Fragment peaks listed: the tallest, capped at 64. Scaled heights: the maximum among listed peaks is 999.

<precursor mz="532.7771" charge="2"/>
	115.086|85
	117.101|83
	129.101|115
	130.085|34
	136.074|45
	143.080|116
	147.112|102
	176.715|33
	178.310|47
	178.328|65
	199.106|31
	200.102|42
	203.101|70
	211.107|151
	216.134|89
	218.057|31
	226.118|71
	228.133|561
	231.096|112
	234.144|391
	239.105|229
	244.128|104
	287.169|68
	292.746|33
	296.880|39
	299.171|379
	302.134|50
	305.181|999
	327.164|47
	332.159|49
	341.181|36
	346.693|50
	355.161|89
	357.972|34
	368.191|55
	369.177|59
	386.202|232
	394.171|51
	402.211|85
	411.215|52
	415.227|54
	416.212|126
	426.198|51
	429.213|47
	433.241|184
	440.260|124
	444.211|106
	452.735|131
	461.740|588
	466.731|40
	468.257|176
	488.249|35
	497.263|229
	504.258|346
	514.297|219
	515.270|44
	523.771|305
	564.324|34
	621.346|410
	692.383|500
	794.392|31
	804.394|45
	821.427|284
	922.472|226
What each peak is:
147.112: y1
564.324: y5
621.346: y6
692.383: y7
346.693: y7++
821.427: y8
411.215: y8++
922.472: y9
461.740: y9++
497.263: y10++
143.080: b2
244.128: b3
444.211: b5
804.394: b8
129.101: y1-H2O
130.085: y1-NH3
402.211: y8-H2O++
452.735: y9-H2O++
488.249: y10-H2O++
226.118: b3-H2O
355.161: b4-H2O
426.198: b5-H2O
115.086: a2
216.134: a3
416.212: a5
523.771: p-H2O++
203.101: internal TE-CO
231.096: internal TE
302.134: internal ATE
Leading candidate: AATEAGFRGGK
Conf.: 0.99
Modifications: none
Elemental formula: C45H73N15O15
Monoisotopic mass: 1063.5411 Da
Mass error: -1.3 ppm
Matched intensity: 46%
Cleavages seen: 8 of 10
Observed mass: 1063.540 Da

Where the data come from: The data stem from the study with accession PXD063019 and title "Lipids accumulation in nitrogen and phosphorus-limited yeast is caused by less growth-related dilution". Species in the dataset: Yarrowia lipolytica and Rhodotorula toruloides. Sample conditions: strain: IFO0880; material: cells; method: label-free data-dependent acquisition, Orbitrap Fusion Lumos. Protease for the digest: trypsin. Precursors were fragmented using HCD.